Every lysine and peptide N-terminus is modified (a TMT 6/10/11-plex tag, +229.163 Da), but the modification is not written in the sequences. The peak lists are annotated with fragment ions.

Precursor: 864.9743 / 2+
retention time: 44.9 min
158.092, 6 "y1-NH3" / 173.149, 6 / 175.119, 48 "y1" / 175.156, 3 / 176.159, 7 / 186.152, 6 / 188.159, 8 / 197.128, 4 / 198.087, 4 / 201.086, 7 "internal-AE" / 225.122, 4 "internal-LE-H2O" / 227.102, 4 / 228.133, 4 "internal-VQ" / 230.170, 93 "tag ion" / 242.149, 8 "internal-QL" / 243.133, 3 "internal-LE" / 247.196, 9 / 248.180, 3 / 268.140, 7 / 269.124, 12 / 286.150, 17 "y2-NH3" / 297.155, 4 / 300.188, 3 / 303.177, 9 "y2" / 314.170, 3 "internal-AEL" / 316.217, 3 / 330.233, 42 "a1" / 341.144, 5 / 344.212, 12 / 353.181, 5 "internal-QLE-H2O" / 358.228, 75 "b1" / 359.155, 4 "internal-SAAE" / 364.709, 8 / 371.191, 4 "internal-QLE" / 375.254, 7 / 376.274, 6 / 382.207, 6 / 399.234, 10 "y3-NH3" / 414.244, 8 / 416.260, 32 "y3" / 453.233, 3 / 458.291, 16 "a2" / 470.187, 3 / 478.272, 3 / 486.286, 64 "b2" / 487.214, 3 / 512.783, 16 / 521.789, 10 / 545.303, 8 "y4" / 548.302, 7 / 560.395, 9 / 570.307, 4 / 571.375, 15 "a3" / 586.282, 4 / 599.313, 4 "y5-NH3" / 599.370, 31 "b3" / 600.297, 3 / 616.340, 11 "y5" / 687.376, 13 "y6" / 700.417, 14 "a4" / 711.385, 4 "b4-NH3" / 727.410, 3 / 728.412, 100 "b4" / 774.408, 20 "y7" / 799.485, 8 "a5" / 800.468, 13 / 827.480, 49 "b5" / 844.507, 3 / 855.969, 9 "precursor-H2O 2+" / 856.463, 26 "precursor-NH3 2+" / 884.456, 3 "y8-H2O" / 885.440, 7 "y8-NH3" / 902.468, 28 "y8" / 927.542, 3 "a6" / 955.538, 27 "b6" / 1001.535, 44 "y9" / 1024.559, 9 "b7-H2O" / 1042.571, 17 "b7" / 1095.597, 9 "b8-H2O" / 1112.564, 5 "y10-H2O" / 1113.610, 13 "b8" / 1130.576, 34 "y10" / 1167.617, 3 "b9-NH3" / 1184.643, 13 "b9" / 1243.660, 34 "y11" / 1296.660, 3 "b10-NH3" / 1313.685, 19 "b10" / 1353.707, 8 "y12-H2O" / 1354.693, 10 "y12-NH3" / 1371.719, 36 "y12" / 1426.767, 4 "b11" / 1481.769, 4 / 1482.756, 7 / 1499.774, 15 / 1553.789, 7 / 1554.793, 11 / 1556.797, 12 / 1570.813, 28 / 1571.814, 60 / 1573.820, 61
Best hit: QQLEVQSAAELQR (99%)
PTMs: only the fixed ones
Elemental formula: C70[13C]4H126N21[15N]O25
Calculated monoisotopic mass: 1727.9369 Da
Mass error: -1.7 ppm
Explained intensity: 72%
Protein: Uncharacterized protein, isoform K (CG6448, M9PDE6)
Precursor neutral mass: 1727.934 Da
Stretches of unproven order: none

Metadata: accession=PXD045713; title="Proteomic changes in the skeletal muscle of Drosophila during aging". The material is from Drosophila melanogaster. Sample details: run type: fraction series; strain: w1118; material: thorax (skeletal muscle), male; mixed conditions: age 1 week and 8 weeks; fraction: 5. Protease used: trypsin. Fragmentation: HCD; instrument: Orbitrap Fusion.